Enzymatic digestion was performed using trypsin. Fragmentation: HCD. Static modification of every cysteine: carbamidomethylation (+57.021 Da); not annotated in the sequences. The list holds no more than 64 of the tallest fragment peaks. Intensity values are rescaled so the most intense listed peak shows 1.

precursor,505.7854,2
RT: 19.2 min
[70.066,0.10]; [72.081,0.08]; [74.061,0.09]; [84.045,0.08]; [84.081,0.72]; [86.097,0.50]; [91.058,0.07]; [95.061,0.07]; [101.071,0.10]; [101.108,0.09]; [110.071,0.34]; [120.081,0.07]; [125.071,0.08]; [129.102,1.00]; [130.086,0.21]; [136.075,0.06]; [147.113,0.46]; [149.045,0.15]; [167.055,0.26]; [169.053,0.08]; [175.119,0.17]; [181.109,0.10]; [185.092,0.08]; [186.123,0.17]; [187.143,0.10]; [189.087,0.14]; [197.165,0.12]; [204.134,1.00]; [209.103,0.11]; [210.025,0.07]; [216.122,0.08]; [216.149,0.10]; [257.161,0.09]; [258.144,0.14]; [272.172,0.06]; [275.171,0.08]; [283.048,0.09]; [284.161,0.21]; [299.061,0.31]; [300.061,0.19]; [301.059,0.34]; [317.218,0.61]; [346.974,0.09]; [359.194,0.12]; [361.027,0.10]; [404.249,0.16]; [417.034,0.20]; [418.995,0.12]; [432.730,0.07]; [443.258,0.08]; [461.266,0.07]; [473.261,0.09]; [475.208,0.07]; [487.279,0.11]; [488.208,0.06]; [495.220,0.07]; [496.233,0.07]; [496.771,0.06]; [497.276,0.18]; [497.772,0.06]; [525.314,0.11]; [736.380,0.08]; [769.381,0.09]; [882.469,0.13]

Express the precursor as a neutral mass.
The neutral mass is 1009.556 Da, from (m/z − 1.00728) × 2.

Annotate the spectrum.
| m/z | ion |
|---|---|
| 147.11 | y1 +K |
| 275.17 | y2 +Q |
| 525.31 | y4 +HL |
| 769.38 | y6 +ED |
| 882.47 | y7 +L |
| 432.73 | b7^2 |
| 129.10 | y1-H2O |
| 130.09 | y1-NH3 |
| 257.16 | y2-H2O |
| 258.14 | y2-NH3 |
| 101.11 | a1 |
| 497.28 | prec-NH3^2 |
| 495.22 | LEDH internal |
| 84.05 | imm(E-H2O) |
| 84.08 | imm(K-NH3) |
| 86.10 | imm(L/I) |
| 101.07 | imm(Q) |
| 110.07 | imm(H) |

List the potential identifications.
KLEDHLQK, 99%